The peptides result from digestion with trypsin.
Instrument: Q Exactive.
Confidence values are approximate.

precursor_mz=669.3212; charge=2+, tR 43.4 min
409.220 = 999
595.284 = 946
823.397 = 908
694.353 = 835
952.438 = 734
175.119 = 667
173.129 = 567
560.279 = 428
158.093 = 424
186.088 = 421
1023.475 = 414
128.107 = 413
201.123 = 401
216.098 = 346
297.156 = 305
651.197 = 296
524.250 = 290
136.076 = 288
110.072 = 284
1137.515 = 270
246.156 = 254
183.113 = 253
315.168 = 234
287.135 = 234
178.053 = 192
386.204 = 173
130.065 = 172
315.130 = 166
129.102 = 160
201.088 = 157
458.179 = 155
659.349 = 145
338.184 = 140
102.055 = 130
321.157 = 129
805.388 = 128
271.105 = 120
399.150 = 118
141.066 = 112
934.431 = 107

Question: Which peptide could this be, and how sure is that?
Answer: VTNAEEVADAYR
Estimated confidence: 0.99

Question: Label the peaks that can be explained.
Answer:
immonium E 102.055
immonium Y 136.076
y(1)-NH3 158.093
a(2) 173.129
y(1) 175.119
b(2)-H2O 183.113
internal NA 186.088
internal AE 201.088
b(2) 201.123
internal TN 216.098
internal TNA 287.135
b(3)-H2O 297.156
internal NAE 315.130
b(3) 315.168
y(2)-NH3 321.157
y(2) 338.184
b(4) 386.204
y(3) 409.220
y(4) 524.250
y(5) 595.284
y(6) 694.353
y(7)-H2O 805.388
y(7) 823.397
y(8)-H2O 934.431
y(8) 952.438
y(9) 1023.475
y(10) 1137.515

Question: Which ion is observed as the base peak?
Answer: That's y(3) at m/z 409.220, in other words the last 3 residues (AYR), charge 1+.

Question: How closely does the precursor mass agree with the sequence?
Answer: The theoretical m/z is 669.3202, which gives an error of +1.4 ppm.

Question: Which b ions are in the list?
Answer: b2, b3 and b4.